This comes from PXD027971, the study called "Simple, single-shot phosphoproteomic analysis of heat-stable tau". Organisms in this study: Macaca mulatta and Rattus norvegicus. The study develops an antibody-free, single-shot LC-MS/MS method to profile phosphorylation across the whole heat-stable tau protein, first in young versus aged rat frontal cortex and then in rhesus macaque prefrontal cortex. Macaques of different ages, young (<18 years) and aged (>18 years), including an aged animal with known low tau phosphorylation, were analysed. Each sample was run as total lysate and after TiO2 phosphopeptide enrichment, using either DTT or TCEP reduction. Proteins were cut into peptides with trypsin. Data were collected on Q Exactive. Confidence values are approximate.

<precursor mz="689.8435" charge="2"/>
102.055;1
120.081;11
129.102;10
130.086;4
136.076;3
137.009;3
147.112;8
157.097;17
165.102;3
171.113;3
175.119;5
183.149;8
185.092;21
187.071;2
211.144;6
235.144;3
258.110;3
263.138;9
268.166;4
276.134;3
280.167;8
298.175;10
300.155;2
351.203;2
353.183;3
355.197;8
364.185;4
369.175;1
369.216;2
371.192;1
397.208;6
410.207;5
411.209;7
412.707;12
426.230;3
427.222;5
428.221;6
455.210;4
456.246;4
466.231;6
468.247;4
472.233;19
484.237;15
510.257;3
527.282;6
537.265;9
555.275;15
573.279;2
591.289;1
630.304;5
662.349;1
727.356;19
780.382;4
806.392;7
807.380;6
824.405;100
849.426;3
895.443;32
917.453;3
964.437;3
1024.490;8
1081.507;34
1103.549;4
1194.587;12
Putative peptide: SPLGEAPPGTPPCR
Confidence: 99%
Modifications: none
Monoisotopic mass: 1377.6711 Da
Precursor error: +1.0 ppm
Bonds covered: 10 of 13
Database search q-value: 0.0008
From protein: Zinc finger protein 428 (ZNF428, F6Q7R5)
Ions assigned:
imm(E): 102.06
a2: 157.10
internal LG: 171.11
y1: 175.12
internal PL-CO: 183.15
b2: 185.09
internal GE: 187.07
internal PL: 211.14
internal GEA: 258.11
internal PLG: 268.17
b3-H2O: 280.17
b3: 298.18
internal LGE: 300.16
internal PPGT: 353.18
b4: 355.20
y7²⁺: 364.19
internal LGEA: 371.19
internal PLGE: 397.21
y8²⁺: 412.71
y4-NH3: 455.21
a5: 456.25
b5-H2O: 466.23
internal PLGEA: 468.25
y4: 472.23
b5: 484.24
a6: 527.28
b6-H2O: 537.27
b6: 555.28
y5: 573.28
y6: 630.30
y7: 727.36
b9: 806.39
y8-NH3: 807.38
y8: 824.41
y9: 895.44
y10: 1024.49
y11: 1081.51
y12: 1194.59